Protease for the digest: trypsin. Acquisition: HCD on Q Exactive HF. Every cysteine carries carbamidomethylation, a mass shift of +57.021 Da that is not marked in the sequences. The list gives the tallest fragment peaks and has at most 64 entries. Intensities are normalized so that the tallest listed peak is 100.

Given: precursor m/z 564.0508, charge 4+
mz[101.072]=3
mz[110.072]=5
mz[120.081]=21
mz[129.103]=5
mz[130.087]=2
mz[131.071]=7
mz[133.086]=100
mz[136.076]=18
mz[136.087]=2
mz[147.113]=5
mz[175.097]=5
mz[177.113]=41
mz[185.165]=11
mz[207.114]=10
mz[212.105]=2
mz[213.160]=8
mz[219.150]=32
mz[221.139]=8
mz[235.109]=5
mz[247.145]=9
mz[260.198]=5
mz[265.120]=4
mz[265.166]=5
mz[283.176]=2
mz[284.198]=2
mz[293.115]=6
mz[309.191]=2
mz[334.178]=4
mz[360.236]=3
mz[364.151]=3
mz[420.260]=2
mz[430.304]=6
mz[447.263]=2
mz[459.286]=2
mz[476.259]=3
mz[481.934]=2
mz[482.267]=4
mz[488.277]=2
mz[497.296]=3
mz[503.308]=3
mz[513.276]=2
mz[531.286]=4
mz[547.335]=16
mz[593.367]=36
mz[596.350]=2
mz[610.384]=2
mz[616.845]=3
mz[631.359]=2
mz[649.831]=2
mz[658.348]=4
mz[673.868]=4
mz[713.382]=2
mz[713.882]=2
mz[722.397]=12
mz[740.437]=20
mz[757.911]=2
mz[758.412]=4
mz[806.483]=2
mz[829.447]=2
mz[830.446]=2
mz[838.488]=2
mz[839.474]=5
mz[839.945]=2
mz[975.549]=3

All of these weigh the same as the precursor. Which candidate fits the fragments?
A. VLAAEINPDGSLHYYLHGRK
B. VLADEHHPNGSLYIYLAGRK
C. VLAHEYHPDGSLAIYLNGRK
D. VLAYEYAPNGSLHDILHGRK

VLAYEYAPNGSLHDILHGRK, labeled D.

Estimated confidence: 99%
Ions assigned: [(110.07, "immonium H"), (129.10, "y1-18"), (130.09, "y1-17"), (136.08, "immonium Y"), (147.11, "y1"), (185.17, "a2"), (213.16, "b2"), (284.20, "b3"), (360.24, "y3"), (447.26, "b4"), (481.93, "y13^3"), (488.28, "y8^2"), (497.30, "y4"), (610.38, "y5"), (616.85, "y11^2"), (673.87, "y12^2"), (713.88, "y13-17^2"), (722.40, "y13^2"), (757.91, "y14^2"), (830.45, "y15-18^2"), (838.49, "y7"), (975.55, "y8")]